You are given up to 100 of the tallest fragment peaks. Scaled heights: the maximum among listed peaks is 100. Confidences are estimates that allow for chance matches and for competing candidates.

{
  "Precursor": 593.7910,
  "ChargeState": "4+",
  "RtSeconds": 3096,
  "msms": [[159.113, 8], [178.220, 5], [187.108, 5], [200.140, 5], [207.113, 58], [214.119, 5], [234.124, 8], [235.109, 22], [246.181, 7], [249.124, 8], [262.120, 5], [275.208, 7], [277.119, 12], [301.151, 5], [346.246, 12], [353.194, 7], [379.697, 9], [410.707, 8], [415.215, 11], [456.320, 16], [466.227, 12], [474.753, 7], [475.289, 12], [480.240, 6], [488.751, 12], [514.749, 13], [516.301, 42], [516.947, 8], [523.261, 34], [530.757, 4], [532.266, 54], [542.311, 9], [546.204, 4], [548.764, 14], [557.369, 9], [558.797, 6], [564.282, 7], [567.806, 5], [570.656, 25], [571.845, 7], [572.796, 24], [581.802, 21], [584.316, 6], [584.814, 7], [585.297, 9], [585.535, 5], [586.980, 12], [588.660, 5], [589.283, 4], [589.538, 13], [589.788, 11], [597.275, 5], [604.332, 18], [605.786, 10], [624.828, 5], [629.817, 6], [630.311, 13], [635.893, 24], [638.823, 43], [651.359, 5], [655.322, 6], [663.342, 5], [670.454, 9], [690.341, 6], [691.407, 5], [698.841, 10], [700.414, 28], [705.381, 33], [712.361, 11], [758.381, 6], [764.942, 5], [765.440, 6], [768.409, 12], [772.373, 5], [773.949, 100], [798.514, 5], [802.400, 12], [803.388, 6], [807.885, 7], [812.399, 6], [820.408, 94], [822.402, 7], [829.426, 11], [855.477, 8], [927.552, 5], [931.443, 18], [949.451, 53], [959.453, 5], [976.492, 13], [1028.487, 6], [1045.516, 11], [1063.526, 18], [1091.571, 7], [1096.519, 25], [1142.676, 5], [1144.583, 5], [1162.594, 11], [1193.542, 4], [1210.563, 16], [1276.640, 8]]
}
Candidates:
1. KLYHSEAFSVNFEDTEEAKK (prob. 0.99)
Modified residues: none
Chemical formula: C106H158N26O36
Precursor mass error: +0.7 ppm
Share of listed intensity explained: 66%
Bonds covered: 14 of 19
Observed mass: 2371.135 Da
Order not fixed by the main ion series: K1-H4, S5-E6
Annotation: 159.113 (int(SV-CO)) | 187.108 (int(SV)) | 200.140 (int(AK)) | 207.113 (int(FS-CO)) | 214.119 (int(VN)) | 234.124 (int(NF-CO)) | 235.109 (int(FS)) | 249.124 (int(FE-CO)) | 262.120 (int(NF)) | 275.208 (y2) | 277.119 (int(FE)) | 301.151 (int(SVN)) | 346.246 (y3) | 353.194 (y6^2) | 379.697 (b6^2) | 410.707 (y7^2) | 415.215 (b7^2) | 466.227 (y12^3) | 475.289 (y4) | 480.240 (b8-NH3^2) | 488.751 (b8^2) | 523.261 (b9-H2O^2) | 532.266 (b9^2) | 542.311 (b4) | 548.764 (y9^2) | 572.796 (b10-H2O^2) | 581.802 (b10^2) | 589.538 (prec-NH3^4) | 589.788 (prec-NH3^4 13C) | 597.275 (y10-NH3^2) | 604.332 (y5) | 605.786 (y10^2) | 629.817 (b11-H2O^2) | 630.311 (b11-NH3^2) | 638.823 (b11^2) | 655.322 (y11^2) | 698.841 (y12^2) | 705.381 (y6) | 712.361 (b12^2) | 758.381 (b6) | 772.373 (y13^2) | 802.400 (y7-H2O) | 803.388 (y7-NH3) | 807.885 (y14^2) | 812.399 (b7-NH3) | 820.408 (y7) | 829.426 (b7) | 931.443 (y8-H2O) | 949.451 (y8) | 976.492 (b8) | 1045.516 (b9-H2O) | 1063.526 (b9) | 1096.519 (y9) | 1144.583 (b10-H2O) | 1162.594 (b10) | 1193.542 (y10-NH3) | 1210.563 (y10) | 1276.640 (b11)

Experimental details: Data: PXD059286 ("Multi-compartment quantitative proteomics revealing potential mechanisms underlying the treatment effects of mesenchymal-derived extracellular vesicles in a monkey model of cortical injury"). The biological material was derived from Macaca mulatta. Conditions of this sample: material: depleted plasma; health: cortical injury of primary motor cortex; time: 14 days after injury (before second infusion). Protease: trypsin. Spectra were acquired by HCD fragmentation; the instrument was Orbitrap Fusion Lumos.